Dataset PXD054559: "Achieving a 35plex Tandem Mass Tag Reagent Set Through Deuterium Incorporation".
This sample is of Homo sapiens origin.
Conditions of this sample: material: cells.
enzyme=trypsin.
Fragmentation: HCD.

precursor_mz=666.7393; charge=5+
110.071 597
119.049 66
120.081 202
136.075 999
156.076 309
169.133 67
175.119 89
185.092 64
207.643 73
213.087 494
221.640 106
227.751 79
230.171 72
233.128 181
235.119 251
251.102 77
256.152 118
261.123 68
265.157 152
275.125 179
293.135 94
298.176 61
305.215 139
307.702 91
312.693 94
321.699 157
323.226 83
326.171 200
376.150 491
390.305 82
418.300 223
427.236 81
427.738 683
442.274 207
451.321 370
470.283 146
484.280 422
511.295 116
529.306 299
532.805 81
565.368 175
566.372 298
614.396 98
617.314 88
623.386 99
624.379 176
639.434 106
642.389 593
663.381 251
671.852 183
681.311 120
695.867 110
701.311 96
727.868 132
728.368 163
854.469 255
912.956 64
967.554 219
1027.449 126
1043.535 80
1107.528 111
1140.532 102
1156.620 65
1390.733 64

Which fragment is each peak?
156.076 y1, 293.135 y2, 136.075 y3³⁺, 681.311 y5, 1107.528 y9, 727.868 y12²⁺, 912.956 y16²⁺, 442.274 b1, 221.640 b1²⁺, 529.306 b2, 265.157 b2²⁺, 642.389 b3, 321.699 b3²⁺, 854.469 b5, 427.738 b5²⁺, 967.554 b6, 484.280 b6²⁺, 532.805 b7²⁺, 671.852 b9²⁺, 275.125 y2-H2O, 617.314 y5-CH4SO, 1043.535 y9-CH4SO, 1156.620 y10-CH4SO, 1390.733 y12-CH4SO, 695.867 y12-CH4SO²⁺, 511.295 b2-H2O, 256.152 b2-H2O²⁺, 624.379 b3-H2O, 312.693 b3-H2O²⁺, 614.396 a3, 185.092 int(PD-CO), 213.087 int(PD), 233.128 int(PY-CO), 235.119 int(PH), 261.123 int(PY), 298.176 int(SLP), 326.171 int(LPD), 376.150 int(PYD), 701.311 int(PDLPYD), 110.071 H immonium, 305.215 cleaved tag, 728.368 y12²⁺ M+1

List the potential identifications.
(tmtpro)-HSLPDLPYDYGALEPHINAQIM(ox)QLHH [confident, 99%]